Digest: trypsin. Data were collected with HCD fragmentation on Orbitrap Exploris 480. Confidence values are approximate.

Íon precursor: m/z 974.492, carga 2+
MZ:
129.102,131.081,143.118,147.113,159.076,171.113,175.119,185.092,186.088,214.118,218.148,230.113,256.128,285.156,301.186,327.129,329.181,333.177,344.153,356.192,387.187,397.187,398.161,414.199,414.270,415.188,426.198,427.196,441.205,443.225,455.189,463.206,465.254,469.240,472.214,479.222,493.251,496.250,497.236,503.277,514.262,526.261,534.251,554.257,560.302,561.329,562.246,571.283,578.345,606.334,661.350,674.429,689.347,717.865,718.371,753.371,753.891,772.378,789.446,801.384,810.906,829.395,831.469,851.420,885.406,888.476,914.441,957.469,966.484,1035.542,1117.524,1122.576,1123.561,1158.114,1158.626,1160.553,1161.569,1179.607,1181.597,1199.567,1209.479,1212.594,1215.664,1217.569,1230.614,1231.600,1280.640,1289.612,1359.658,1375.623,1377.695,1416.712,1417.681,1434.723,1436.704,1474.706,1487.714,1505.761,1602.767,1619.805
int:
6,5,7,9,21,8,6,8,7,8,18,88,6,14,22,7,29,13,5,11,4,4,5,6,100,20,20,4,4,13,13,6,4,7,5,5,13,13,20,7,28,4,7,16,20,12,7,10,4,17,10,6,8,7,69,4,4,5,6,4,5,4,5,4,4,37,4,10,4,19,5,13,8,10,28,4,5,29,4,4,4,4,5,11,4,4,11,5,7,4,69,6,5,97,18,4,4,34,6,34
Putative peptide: SAAVNAGPTGSFGIGTGGLDAK, probability 0.99
Molecular formula: C83H134N24O30; Calculated monoisotopic mass: 1946.9698 Da; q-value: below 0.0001
Identified fragments: 129.102 y1-H2O | 131.081 a2 | 143.118 internal-AV-CO | 147.113 y1 | 159.076 b2 | 171.113 internal-AV | 186.088 internal-NA | 214.118 internal-VN | 218.148 y2 | 230.113 b3 | 256.128 internal-GPT | 285.156 internal-AVN | 301.186 a4 | 329.181 b4 | 333.177 y3 | 356.192 internal-AAVN | 426.198 b5-NH3 | 443.225 b5 | 496.250 b6-H2O | 497.236 b6-NH3 | 503.277 y5 | 514.262 b6 | 554.257 b7-NH3 | 560.302 y6 | 571.283 b7 | 661.350 y7 | 689.347 y15 2+ | 717.865 y16 2+ | 718.371 y8 | 753.371 y17 2+ | 851.420 y19-NH3 2+ | 888.476 y10 | 1035.542 y11 | 1117.524 b13 | 1122.576 y12 | 1161.569 y13-H2O | 1179.607 y13 | 1212.594 b14-H2O | 1230.614 b14 | 1280.640 y14 | 1377.695 y15 | 1416.712 y16-H2O | 1417.681 y16-NH3 | 1434.723 y16 | 1505.761 y17 | 1602.767 y18-NH3 | 1619.805 y18